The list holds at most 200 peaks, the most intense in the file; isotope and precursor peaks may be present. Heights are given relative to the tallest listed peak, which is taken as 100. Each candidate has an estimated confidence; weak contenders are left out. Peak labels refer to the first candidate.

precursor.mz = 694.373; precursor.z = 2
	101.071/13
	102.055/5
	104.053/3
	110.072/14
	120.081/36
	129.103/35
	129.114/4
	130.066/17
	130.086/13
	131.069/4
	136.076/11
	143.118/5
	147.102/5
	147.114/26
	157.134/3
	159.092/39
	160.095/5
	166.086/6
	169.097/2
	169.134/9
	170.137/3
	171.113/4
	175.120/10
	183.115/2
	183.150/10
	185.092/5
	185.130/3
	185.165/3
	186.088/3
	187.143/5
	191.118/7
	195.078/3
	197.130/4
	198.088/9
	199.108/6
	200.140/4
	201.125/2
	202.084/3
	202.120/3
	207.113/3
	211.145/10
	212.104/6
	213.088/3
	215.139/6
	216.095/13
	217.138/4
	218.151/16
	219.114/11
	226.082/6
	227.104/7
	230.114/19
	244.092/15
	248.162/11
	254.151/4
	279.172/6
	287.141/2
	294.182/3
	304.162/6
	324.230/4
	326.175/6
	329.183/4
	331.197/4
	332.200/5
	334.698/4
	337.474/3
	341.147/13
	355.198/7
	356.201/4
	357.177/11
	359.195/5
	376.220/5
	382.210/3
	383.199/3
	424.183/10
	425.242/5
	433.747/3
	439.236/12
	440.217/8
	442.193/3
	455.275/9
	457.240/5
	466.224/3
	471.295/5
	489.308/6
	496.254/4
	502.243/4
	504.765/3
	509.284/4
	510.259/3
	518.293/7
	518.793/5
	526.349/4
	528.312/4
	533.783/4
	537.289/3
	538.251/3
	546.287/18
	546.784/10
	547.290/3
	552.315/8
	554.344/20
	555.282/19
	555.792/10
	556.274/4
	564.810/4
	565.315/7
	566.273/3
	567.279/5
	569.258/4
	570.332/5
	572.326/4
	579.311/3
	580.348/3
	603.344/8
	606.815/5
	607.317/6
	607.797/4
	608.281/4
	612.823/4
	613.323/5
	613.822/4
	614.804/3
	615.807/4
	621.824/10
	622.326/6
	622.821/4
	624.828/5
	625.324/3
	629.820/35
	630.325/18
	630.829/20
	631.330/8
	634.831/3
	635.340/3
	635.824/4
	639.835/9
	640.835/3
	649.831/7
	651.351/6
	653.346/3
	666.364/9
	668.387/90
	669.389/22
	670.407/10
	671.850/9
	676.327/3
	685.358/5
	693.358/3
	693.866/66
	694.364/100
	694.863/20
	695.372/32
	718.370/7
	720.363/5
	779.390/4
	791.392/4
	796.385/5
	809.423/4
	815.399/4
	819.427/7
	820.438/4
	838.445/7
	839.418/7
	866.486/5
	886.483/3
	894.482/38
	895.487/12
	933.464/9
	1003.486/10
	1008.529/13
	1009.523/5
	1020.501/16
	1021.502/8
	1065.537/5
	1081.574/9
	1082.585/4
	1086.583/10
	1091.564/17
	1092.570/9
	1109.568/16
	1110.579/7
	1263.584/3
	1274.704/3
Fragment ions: 166.086 y1 +F, 279.172 y2 +L, 720.363 y6, 933.464 y8 +VN, 455.275 b4, 554.344 b5 +V, 668.387 b6 +N, 334.698 b6++, 894.482 b8 +PE, 1008.529 b9 +N, 504.765 b9++, 1109.568 b10 +T, 439.236 b8-NH3++, 496.254 b9-NH3++, 1091.564 b10-H2O, 546.287 b10-H2O++, 129.114 a1, 526.349 a5, 866.486 a8, 1081.574 a10, 329.183 NTL internal, 341.147 NPE internal, 440.217 VNPE internal, 442.193 PENT internal, 555.282 PENTL internal, 101.071 Q immonium, 102.055 E immonium, 120.081 F immonium, 546.784 b10-H2O++ iso1, 547.290 b10-H2O++ iso2, 669.389 b6 iso1, 895.487 b8 iso1, 1009.523 b9 iso1, 1082.585 a10 iso1, 1092.570 b10-H2O iso1, 1110.579 b10 iso1
Top hit: RQAVVNPENTLF (confidence 0.99)
Chemical formula: C61H98N18O19
Bond coverage: 7 of 11
Precursor neutral mass: 1386.731 Da
Order taken from the database: R1-V4, P7-E8

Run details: The sample was sourced from Saccharomyces cerevisiae. Experimental condition: material: mitochondria; genotype: wild type; method: Orbitrap Exploris 480, DDA positive mode. Digest: trypsin. The data were collected using HCD fragmentation.